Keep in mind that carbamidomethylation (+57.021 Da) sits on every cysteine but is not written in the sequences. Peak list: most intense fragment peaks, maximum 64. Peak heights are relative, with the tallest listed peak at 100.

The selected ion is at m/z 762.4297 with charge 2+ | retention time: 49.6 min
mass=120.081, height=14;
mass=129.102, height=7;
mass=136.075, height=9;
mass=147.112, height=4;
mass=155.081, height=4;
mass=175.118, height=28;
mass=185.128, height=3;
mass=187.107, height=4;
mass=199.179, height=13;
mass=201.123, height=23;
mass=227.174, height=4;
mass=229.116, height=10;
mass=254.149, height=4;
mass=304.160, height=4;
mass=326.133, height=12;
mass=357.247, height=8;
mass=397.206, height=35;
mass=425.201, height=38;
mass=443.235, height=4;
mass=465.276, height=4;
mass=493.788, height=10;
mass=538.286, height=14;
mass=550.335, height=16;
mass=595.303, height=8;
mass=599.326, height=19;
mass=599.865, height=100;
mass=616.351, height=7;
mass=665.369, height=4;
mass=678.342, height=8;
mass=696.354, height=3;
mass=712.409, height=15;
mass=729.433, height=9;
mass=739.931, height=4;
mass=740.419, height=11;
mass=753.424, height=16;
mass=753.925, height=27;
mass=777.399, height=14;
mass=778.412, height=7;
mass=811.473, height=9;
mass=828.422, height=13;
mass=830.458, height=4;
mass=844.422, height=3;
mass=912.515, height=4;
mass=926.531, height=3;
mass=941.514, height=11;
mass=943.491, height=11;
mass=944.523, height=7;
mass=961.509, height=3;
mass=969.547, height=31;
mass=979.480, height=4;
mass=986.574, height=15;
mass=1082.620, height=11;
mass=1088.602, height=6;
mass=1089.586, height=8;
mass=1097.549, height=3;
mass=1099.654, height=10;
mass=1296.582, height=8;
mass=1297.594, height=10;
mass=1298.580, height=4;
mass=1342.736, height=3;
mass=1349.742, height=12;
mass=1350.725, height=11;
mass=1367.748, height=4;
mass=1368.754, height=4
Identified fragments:
  175.118 y1
  201.123 internal TV
  304.160 y2
  326.133 b3
  397.206 a4
  425.201 b4
  443.235 y3-NH3
  465.276 y8 2+
  493.788 y9 2+
  538.286 b5
  550.335 y10 2+
  595.303 b6
  599.326 y5-NH3
  599.865 y11 2+
  616.351 y5
  678.342 b7-H2O
  696.354 b7
  712.409 y6-NH3
  729.433 y6
  753.424 precursor-H2O 2+
  753.925 precursor-H2O 2+ 13C
  811.473 y7-NH3
  912.515 y8-NH3
  969.547 y9-NH3
  986.574 y9
  1082.620 y10-NH3
  1099.654 y10
  1349.742 b13
Suggested sequence: (-17.03)-QVDVLGTVIGVRER
ID confidence: confident, 99%
Other candidates: n/a
Mods: cyclisation to pyroglutamate on the N-terminus
Mass error: -1.2 ppm
From protein: CST complex subunit STN1 (STN1, Q9H668)
Protein's organism: Homo sapiens

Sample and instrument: This sample is of Homo sapiens origin. Peptides were generated by digestion with trypsin. Fragmentation technique: HCD.